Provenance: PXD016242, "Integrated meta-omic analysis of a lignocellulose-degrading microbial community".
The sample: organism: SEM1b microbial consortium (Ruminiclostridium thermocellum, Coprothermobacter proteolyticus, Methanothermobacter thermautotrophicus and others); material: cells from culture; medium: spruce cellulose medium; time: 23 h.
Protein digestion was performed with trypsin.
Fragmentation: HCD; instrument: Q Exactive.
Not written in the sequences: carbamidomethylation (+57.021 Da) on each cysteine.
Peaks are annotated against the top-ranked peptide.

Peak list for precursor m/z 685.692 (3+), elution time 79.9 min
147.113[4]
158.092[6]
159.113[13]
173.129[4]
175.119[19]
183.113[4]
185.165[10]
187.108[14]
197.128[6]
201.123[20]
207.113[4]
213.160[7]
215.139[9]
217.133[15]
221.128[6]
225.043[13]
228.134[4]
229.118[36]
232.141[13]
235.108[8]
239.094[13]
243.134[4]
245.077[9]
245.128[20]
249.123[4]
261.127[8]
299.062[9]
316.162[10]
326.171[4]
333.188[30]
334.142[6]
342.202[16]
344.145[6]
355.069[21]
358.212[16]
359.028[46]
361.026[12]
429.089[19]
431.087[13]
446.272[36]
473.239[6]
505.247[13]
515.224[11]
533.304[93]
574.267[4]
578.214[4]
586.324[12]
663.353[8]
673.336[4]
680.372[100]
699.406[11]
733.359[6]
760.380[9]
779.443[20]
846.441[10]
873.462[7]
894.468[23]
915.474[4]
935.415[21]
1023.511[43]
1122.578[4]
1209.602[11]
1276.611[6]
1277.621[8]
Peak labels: y1 (175.119); y2 (232.141); y3 (333.188); y4 (446.272); y5 (533.304); y6 (680.372); y7 (779.443); y8 (894.468); y9 (1023.511); y10 (1122.578); y11 (1209.602); b2 (229.118); b3 (342.202); b5 (586.324); b6 (699.406); b7 (846.441); b11 (1276.611); y1-NH3 (158.092); y3-NH3 (316.162); a2 (201.123); SV-CO internal (159.113); SV internal (187.108); IT-H2O internal (197.128); FS-CO internal (207.113); IT internal (215.139); PF-CO internal (217.133); FS internal (235.108); ED internal (245.077); PF internal (245.128); LM(ox) internal (261.127); DLP internal (326.171); M(ox)SV internal (334.142); VED internal (344.145); LPF internal (358.212); DLPF internal (473.239); PFLM(ox) internal (505.247); b11 M+1 (1277.621)
Match: IDLPFLM(ox)SVEDVFSITGR
How sure: high
PTMs: oxidation on M7 | Molecular formula: C93H147N21O29S | Theoretical neutral mass: 2054.0394 Da | Matched intensity: 72% | Backbone bonds with an ion: 15 of 17 | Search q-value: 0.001 | Organism: Thermoclostridium stercorarium | Observed mass: 2054.054 Da | Order not shown by the fragments: I1-D2, P4-F5